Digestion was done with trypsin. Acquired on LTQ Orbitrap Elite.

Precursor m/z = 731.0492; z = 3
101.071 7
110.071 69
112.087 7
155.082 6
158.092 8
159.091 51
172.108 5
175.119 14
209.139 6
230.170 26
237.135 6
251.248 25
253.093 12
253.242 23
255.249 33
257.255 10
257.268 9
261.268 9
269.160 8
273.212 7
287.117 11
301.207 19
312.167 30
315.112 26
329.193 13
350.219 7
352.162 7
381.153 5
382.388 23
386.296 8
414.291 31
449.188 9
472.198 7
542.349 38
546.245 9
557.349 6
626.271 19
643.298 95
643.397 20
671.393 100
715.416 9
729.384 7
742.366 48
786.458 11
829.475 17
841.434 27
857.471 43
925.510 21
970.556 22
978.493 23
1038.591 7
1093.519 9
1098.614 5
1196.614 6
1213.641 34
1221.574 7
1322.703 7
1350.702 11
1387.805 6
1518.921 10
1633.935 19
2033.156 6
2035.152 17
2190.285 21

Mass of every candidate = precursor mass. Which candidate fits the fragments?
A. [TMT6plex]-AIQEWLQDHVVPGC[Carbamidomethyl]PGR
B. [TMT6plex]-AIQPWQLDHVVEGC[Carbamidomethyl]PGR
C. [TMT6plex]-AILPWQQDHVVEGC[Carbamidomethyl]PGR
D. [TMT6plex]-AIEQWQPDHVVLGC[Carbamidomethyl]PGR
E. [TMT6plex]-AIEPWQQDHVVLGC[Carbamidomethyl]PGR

Candidate A.

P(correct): 99%
Identified fragments:
ion	m/z
immonium Q	101.071
immonium H	110.071
immonium R-NH3	112.087
internal PG	155.082
y1-NH3+	158.092
immonium W	159.091
y1+	175.119
internal HV-CO	209.139
whole tag	230.170
internal HV	237.135
internal DH	253.093
a1+	273.212
b1+	301.207
y3-NH3+	312.167
internal PGC[Carbamidomethyl]	315.112
y3+	329.193
internal DHV	352.162
internal QDH	381.153
a2+	386.296
b2+	414.291
y4-NH3+	472.198
b3+	542.349
y5+	546.245
y6-NH3+	626.271
y6+	643.298
a4+	643.397
b4+	671.393
y7+	742.366
a5+	829.475
y8+	841.434
b5+	857.471
b6+	970.556
y9+	978.493
y10+	1093.519
b7+	1098.614
b8-NH3+	1196.614
b8+	1213.641
y11+	1221.574
a9+	1322.703
b9+	1350.702
Apparently also in the isolation window: [TMT6plex]-VLDTGAPIRIPVGPETLGR (3+), giving b3+ 557.349, b5+ 715.416, y7+ 729.384, b6+ 786.458, y9+ 925.510, y10+ 1038.591, b13+ 1518.921, y16+ 1633.935